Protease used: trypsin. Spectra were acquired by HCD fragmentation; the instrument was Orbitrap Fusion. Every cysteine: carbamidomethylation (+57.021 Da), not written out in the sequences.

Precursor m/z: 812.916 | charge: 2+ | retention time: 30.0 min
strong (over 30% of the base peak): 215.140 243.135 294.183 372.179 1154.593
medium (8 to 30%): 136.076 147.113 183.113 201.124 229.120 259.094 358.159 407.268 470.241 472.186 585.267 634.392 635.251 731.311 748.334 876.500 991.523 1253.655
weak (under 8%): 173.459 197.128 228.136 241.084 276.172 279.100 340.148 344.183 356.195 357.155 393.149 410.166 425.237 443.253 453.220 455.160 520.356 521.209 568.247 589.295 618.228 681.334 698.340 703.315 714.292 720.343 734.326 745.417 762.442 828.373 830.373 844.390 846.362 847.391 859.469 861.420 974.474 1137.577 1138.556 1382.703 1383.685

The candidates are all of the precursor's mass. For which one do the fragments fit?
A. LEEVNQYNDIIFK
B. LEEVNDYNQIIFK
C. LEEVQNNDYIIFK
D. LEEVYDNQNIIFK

It is D, LEEVYDNQNIIFK. The matched b and y ions number 9 for A, 10 for B, 9 for C and 12 for D.

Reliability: very strong
Fragment ions: 136.076 (imm Y); 147.113 (y1); 201.124 (internal EV-CO); 215.140 (a2); 228.136 (internal NI); 229.120 (internal EV); 241.084 (internal EE-H2O); 243.135 (b2); 259.094 (internal EE); 276.172 (y2-H2O); 279.100 (internal YD); 294.183 (y2); 344.183 (a3); 356.195 (internal QNI); 357.155 (internal NQN); 372.179 (b3); 407.268 (y3); 470.241 (internal NQNI); 520.356 (y4); 634.392 (y5); 745.417 (y6-NH3); 846.362 (b7-NH3); 859.469 (y7-NH3); 876.500 (y7); 991.523 (y8); 1137.577 (y9-NH3); 1154.593 (y9); 1253.655 (y10); 1382.703 (y11)